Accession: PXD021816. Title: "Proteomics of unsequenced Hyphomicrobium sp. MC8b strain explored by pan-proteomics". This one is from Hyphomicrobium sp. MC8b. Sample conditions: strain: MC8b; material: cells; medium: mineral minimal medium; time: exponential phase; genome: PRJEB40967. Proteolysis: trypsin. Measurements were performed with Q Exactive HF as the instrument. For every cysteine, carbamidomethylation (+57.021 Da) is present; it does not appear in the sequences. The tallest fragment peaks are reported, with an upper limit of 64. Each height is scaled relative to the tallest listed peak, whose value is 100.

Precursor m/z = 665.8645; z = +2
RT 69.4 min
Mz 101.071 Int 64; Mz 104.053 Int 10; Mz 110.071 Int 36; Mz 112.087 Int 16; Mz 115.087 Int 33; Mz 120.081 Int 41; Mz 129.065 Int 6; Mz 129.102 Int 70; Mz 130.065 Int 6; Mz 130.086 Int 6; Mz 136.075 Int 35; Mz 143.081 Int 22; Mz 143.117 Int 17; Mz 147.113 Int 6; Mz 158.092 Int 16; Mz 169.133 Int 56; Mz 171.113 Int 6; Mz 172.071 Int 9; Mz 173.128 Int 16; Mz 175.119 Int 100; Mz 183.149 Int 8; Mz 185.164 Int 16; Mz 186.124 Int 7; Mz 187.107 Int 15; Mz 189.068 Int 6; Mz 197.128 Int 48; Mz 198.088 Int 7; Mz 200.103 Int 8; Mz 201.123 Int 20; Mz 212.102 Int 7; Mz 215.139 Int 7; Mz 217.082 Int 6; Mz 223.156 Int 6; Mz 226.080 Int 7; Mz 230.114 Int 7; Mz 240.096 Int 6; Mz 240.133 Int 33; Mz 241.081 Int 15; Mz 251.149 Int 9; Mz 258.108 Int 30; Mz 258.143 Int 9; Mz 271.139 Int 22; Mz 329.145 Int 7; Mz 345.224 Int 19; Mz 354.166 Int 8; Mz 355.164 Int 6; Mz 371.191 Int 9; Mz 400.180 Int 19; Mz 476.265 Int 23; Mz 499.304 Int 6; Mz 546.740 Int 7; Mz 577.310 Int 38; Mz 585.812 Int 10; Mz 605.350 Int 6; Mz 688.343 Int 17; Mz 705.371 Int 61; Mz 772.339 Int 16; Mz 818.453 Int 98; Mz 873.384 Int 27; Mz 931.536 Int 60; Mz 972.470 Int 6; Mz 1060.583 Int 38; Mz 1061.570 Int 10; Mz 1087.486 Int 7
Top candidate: AAQELLQTMGLR
Confidence in the match: very strong
Other contenders: none
Chemical formula: C56H99N17O18S | Source protein: 4-hydroxy-3-methylbut-2-en-1-yl diphosphate synthase (flavodoxin) (ispG, A0A1I7NQ51) | Position in protein: 284-295 | Precursor neutral mass: 1329.714 Da | Residues the ladder does not order: G10-L11
Peak identities:
175.119,y1
345.224,y3
476.265,y4
577.310,y5
705.371,y6
818.453,y7
931.536,y8
1060.583,y9
143.081,b2
271.139,b3
400.180,b4
158.092,y1-NH3
688.343,y6-NH3
585.812,y10-H2O^2
115.087,a2
143.117,GL-CO internal
171.113,GL internal
189.068,MG internal
200.103,AQ internal
212.102,QT-H2O internal
230.114,QT internal
240.096,QE-H2O internal
258.108,QE internal
329.145,AQE internal
371.191,QEL internal
101.071,imm. Q
104.053,imm. M
112.087,imm. R-NH3